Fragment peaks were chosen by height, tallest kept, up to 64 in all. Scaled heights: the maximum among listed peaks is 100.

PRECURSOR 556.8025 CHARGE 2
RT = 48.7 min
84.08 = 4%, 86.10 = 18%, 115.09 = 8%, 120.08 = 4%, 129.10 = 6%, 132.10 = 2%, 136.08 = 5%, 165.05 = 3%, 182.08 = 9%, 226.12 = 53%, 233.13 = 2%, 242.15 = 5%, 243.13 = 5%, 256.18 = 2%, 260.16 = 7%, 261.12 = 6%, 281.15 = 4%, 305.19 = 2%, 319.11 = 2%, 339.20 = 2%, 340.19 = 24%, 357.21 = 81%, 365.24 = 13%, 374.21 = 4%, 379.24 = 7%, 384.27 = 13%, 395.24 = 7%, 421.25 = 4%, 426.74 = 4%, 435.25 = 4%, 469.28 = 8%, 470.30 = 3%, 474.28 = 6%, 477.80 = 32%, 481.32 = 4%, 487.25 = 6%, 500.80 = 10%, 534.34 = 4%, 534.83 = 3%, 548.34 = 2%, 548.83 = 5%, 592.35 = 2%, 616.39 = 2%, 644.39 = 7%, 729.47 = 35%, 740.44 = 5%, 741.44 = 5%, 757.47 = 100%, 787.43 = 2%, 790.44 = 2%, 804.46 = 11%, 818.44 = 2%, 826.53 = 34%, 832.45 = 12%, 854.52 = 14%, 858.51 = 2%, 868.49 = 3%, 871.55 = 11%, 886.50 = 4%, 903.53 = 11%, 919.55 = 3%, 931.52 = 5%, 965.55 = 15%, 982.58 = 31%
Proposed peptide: KAKEDFLVY
Match confidence: low, 40%
Lower-ranked matches: IVPDSPFPGAL (very low, 10%)
Neutral mass: 1111.590 Da
Ion assignments under the best match: 84.08: imm(K-NH3); 86.10: imm(L/I); 120.08: imm(F); 136.08: imm(Y); 182.08: y1; 281.15: y2; 804.46: a7; 832.45: b7; 903.53: a8; 931.52: b8
Likely co-fragmented peptide: RVKPYLPQI (2+, m/z 557.34): 132.10: y1; 256.18: b2; 260.16: y2; 357.21: y3; 384.27: b3; 470.30: y4; 481.32: b4; 644.39: b5; 757.47: b6; 854.52: b7; 858.51: y7; 982.58: b8

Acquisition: The study covers Homo sapiens and Human immunodeficiency virus 1. Recorded for this sample: strain: CD4.221-C*12:02; material: B lymphoblastoid cells; treatment: HIV-1 NL4-3 infection; genotype: virus wild type; time: 3 days post infection; extract: HLA class I peptides (W6/32 immunoprecipitation); fraction: odd fraction pool. No protease was added before measurement. Run on Q Exactive HF.